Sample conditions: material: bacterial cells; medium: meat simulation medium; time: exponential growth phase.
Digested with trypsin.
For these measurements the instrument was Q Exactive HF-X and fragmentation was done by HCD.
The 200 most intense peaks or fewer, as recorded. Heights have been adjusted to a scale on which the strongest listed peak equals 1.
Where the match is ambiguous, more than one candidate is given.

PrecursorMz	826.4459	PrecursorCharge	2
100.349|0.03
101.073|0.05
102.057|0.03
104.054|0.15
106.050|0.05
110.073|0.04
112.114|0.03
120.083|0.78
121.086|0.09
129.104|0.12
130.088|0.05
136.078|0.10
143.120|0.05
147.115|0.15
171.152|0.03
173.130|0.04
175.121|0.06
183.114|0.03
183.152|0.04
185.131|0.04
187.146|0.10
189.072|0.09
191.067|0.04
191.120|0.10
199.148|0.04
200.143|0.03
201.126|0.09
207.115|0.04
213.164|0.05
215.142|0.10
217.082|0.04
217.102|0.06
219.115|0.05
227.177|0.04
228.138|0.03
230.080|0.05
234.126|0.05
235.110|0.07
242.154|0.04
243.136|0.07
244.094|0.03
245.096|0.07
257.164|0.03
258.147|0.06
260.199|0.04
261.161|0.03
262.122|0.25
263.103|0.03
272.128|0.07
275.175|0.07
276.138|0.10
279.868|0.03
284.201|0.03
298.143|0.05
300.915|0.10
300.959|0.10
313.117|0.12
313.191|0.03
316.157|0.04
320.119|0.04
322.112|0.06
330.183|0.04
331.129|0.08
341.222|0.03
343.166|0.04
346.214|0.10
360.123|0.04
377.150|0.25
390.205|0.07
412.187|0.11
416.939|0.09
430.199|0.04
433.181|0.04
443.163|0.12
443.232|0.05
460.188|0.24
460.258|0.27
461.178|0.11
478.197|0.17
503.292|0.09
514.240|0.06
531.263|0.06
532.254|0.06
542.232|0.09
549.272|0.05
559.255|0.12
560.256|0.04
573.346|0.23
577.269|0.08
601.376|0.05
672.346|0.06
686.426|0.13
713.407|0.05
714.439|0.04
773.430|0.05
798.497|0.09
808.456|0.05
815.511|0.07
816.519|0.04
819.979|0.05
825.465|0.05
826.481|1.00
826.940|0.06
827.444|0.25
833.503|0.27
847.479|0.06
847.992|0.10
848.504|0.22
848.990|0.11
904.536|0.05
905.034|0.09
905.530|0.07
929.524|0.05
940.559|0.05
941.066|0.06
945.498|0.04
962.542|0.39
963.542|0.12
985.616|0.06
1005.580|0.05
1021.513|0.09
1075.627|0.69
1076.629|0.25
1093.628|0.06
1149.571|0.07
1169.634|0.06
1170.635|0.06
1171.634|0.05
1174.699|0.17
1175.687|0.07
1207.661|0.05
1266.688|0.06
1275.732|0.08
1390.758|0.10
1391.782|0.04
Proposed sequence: FNDTVIEFLINAQK, 99%
Molecular formula: C76H118N18O23 | Precursor error: +9.4 ppm | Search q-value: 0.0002 | Neutral mass: 1650.877 Da
Labelled peaks:
101.073 imm(Q)
102.057 imm(E)
120.083 imm(F)
121.086 imm(F) isotope
129.104 y1-H2O
130.088 y1-NH3
147.115 y1
173.130 internal TV-CO
183.114 internal TV-H2O
200.143 internal IN-CO
201.126 internal TV
213.164 internal VI
215.142 internal IE-CO
227.177 internal LI
228.138 internal IN
230.080 internal ND
234.126 a2
243.136 internal IE
245.096 b2-NH3
257.164 y2-H2O
258.147 y2-NH3
261.161 internal FL
262.122 b2
275.175 y2
313.117 internal NDT-H2O
331.129 internal NDT
341.222 internal LIN
346.214 y3
360.123 b3-NH3
377.150 b3
390.205 internal IEF
430.199 internal NDTV
443.232 y4-NH3
460.188 b4-H2O
460.258 y4
478.197 b4
503.292 internal IEFL
549.272 a5
559.255 b5-H2O
560.256 b5-H2O isotope
573.346 y5
577.269 b5
672.346 b6-H2O
686.426 y6
833.503 y7
962.542 y8
963.542 y8 isotope
1075.627 y9
1076.629 y9 isotope
1174.699 y10